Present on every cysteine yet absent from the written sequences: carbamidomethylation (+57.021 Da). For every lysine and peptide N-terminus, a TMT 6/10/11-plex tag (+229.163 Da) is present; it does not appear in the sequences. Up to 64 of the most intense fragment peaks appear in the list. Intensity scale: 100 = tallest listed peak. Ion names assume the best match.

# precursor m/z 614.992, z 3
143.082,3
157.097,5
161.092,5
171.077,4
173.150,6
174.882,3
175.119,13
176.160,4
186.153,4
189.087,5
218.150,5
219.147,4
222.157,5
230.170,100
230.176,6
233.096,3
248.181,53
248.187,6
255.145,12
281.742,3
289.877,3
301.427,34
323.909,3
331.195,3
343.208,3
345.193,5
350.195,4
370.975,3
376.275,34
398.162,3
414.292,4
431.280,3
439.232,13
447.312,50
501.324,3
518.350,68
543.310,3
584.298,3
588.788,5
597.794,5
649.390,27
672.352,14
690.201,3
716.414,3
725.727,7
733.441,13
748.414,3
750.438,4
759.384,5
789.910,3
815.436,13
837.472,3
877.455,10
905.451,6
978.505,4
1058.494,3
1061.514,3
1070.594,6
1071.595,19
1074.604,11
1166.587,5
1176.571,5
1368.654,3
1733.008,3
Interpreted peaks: y1 376.275; y2 447.312; y3 518.350; y4 649.390; y5 750.438; y6 837.472; b4^2 345.193; b6 905.451; b9^2 597.794; y3-NH3 501.324; b3-NH3 543.310; b4-NH3 672.352; b5-NH3 759.384; b9-H2O 1176.571; b9-H2O^2 588.788; a6 877.455; intact tag 230.170
Top candidate: SRSESETSTMAAK (0.99)
Modified residues: only the fixed ones
Formula: C69[13C]8H133N19[15N]2O28S
Calculated monoisotopic mass: 1841.9559 Da
Measured neutral mass: 1841.954 Da
Order taken from the database: S1-E4, S5-E6

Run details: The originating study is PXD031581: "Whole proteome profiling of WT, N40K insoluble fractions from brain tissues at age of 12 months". The sample analysed here came from Mus musculus. Conditions of this sample: run type: fraction series; material: hippocampus; time: 12 months of age; extract: RIPA-insoluble fraction (8 M urea, 2% SDS); tmt mix: wild type and N40K transgenic; fraction: 32. Digested with trypsin. The peptide ions were fragmented by HCD; the mass spectrometer was Q Exactive HF.